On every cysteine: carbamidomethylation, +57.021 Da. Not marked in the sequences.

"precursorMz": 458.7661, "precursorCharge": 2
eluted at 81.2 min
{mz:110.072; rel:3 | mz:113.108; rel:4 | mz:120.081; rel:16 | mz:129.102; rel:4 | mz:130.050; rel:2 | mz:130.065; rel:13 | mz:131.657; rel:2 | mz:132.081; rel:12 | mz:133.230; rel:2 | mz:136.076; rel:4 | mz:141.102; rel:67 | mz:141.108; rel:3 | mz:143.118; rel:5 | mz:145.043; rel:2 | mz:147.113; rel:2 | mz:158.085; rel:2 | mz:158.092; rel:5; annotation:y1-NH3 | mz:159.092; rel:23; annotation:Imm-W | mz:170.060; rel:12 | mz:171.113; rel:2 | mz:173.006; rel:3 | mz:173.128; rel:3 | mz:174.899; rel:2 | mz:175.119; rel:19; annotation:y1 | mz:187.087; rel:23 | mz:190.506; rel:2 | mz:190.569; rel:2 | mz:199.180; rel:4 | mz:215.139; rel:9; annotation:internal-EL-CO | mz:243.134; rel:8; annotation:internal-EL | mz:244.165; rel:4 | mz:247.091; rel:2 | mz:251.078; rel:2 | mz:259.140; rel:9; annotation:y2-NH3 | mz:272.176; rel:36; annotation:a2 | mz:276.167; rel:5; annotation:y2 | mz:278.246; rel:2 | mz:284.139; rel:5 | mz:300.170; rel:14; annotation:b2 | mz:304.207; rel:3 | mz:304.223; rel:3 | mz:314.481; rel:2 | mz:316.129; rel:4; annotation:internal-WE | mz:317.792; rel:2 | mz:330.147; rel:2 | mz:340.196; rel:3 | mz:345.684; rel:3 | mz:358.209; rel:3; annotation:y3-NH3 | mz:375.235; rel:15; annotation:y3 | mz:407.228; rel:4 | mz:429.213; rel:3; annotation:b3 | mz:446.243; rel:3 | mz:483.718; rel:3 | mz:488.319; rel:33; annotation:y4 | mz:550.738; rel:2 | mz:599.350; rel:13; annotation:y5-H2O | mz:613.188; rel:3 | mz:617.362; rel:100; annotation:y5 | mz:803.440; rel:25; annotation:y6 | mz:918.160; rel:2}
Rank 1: LWELVTR
How sure: 0.99
Theoretical neutral mass: 915.5178 Da
Cleavages seen: 6 of 6
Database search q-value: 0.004
Source protein: Scaffold protein ILK (ILK, Q13418)
Position in protein: 382-388
Order not shown by the fragments: none

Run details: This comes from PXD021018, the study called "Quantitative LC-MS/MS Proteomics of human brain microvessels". The sample derives from Homo sapiens. Label-free quantitative proteomics of microvessels isolated from human brain samples to measure drug-metabolizing enzymes, transporters and other proteins for use in physiologically based pharmacokinetic models. The samples are individual donor brains. Sample details: material: brain microvessels; extract: tryptic peptides (FASP). Proteins were subjected to digestion with trypsin. Instrument used: Q Exactive HF. Fragmentation used: HCD.